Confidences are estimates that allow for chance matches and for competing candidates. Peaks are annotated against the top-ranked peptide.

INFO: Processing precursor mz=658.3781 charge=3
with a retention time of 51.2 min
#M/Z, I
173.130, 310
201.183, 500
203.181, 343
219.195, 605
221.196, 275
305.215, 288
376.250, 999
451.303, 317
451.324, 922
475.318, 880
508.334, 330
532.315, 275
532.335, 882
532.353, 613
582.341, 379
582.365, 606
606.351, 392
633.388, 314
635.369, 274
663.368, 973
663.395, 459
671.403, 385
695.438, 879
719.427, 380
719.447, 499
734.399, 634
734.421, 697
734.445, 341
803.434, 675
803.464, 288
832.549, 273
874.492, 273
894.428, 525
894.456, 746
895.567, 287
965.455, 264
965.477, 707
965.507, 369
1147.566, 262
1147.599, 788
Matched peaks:
mz,ion
451.324,y1
508.334,y2
671.403,y3
606.351,b3
719.447,b4
305.215,tag ion
Peptide matches:
1. [iTRAQ8plex]-MGLIIVNAWYGK[iTRAQ8plex]	fairly high
Molecular formula: C79[13C]14H149N21[15N]2O21S
Monoisotopic mass: 1972.1429 Da
Precursor error: -15.4 ppm
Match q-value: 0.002
Protein: J domain-containing protein (DNAJC11, A0ABI8A345)
Residues: 479-490
Protein's organism: Felis catus
Observed mass: 1972.112 Da
Residues whose order the peaks leave open: M1-L3, I5-W9

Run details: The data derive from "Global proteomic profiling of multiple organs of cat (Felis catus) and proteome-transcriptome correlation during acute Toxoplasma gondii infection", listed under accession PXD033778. The sample was obtained from Felis catus. The sample: time: 7 days post-infection. Peptides were produced with trypsin as the protease. Acquisition instrument: TripleTOF 5600.